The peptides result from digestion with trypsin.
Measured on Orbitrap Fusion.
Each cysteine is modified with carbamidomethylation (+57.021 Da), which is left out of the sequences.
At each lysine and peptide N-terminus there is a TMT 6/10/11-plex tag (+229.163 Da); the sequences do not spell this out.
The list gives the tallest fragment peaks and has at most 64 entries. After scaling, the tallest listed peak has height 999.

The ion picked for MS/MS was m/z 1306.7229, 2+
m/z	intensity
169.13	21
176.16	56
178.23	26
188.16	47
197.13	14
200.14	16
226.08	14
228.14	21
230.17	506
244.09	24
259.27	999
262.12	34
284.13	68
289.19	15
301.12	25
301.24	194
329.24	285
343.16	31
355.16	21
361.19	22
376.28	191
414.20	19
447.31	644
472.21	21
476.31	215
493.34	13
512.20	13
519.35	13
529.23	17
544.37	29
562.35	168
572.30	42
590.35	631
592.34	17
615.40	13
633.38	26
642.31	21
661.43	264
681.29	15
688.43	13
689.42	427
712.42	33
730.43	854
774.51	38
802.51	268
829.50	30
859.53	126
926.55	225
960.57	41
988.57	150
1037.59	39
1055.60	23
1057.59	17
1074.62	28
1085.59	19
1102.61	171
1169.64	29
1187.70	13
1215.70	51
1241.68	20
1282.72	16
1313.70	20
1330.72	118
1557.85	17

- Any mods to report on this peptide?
  Modifications to report: none.

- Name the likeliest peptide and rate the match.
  {"VFNVLGENIDLNEPVPADAK": 0.99}

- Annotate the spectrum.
  169.13 int(PV-CO), 197.13 int(PV), 200.14 int(NI-CO), 226.08 int(EN-H2O), 228.14 int(NI), 230.17 cleaved tag, 244.09 int(EN), 262.12 int(FN), 284.13 int(PAD), 301.12 int(GEN), 301.24 a1, 329.24 b1, 343.16 int(NID), 355.16 int(PADA), 361.19 int(FNV), 376.28 y1, 414.20 int(LGEN), 447.31 y2, 472.21 int(ENID), 476.31 b2, 590.35 b3, 633.38 y4, 661.43 a4, 689.42 b4, 712.42 y5-H2O, 730.43 y5, 774.51 a5, 802.51 b5, 829.50 y6, 859.53 b6, 926.55 y7, 960.57 a7, 988.57 b7, 1037.59 y8-H2O, 1055.60 y8, 1074.62 a8, 1085.59 b8-NH3, 1102.61 b8, 1169.64 y9, 1187.70 a9, 1215.70 b9, 1282.72 y10, 1313.70 b10-NH3, 1330.72 b10, 1557.85 b12

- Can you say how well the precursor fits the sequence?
  The m/z should be 1306.7204 in theory, so the error is +1.9 ppm.

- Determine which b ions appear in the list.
  b1, b2, b3, b4, b5, b6, b7, b8, b9, b10 and b12.